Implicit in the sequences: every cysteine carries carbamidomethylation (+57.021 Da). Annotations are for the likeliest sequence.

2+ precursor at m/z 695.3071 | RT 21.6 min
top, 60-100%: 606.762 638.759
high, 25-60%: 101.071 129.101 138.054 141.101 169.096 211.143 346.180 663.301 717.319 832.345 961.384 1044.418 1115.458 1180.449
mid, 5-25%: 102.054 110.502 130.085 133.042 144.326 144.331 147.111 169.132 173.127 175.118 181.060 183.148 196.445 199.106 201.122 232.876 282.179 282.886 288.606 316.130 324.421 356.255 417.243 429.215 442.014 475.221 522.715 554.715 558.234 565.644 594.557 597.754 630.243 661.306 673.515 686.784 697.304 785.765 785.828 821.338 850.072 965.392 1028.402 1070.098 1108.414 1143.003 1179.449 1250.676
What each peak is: imm Q 101.071 | imm E 102.054 | y1 175.118 | a2 183.148 | b2 211.143 | b3 282.179 | int(PAM[+15.9949]) 316.130 | y3 346.180 | b4 429.215 | y4 475.221 | y9-64^2+ 522.715 | y9^2+ 554.715 | y11-64^2+ 606.762 | y11-17^2+ 630.243 | y11^2+ 638.759 | p-64^2+ 663.301 | p-17^2+ 686.784 | y6 717.319 | y7 832.345 | y8 961.384 | b9 1044.418 | y9 1108.414 | y10-64 1115.458 | y10 1179.449 | y10 M+1 1180.449
Match: LPAM[+15.9949]EDNQEGNR
How sure: 99%
Chemical formula: C54H88N18O23S | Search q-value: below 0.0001 | Protein: Cystathionine beta-synthase (CBS, A0A671XCX4) | Precursor neutral mass: 1388.600 Da | Stretches of unproven order: N7-Q8, G10-N11

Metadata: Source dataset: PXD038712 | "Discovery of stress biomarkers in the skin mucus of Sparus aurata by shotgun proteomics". Origin (species): Sparus aurata. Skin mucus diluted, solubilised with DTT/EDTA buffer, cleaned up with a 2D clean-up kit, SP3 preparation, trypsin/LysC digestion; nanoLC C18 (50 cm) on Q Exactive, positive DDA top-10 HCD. Sample conditions: material: skin mucus; treatment: repeated net-handling. The proteins were cleaved with trypsin. Which instrument? Q Exactive.